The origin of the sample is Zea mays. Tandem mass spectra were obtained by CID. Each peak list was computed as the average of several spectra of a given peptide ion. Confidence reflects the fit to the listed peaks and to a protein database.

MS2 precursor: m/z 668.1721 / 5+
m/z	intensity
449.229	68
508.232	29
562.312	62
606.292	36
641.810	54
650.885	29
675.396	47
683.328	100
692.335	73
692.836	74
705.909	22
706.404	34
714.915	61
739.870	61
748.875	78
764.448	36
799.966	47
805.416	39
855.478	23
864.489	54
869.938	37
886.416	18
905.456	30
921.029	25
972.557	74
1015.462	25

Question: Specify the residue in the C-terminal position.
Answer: K, that is, lysine.

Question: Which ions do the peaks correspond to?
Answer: 449.229 = y5+, 508.232 = b8++, 562.312 = y6+, 606.292 = b10++, 641.810 = b11++, 650.885 = y13++, 675.396 = y7+, 683.328 = b12-H2O++, 692.335 = b12++, 692.836 = b12++ isotope, 705.909 = y14-H2O++, 706.404 = y14-NH3++, 714.915 = y14++, 739.870 = b13-H2O++, 748.875 = b13++, 764.448 = y15++, 799.966 = y16++, 805.416 = b14++, 855.478 = y17-H2O++, 864.489 = y17++, 869.938 = b15++, 886.416 = b7+, 905.456 = b16++, 921.029 = y18++, 972.557 = y10+, 1015.462 = b8+

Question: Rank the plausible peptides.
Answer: KPWAHEHEPVATLLEAVQSLKPTVLIGTSGK (firm)

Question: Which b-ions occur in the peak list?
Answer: b7, b8, b10, b11, b12, b13, b14, b15 and b16.

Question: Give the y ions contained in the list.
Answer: y5, y6, y7, y10, y13, y14, y15, y16, y17 and y18.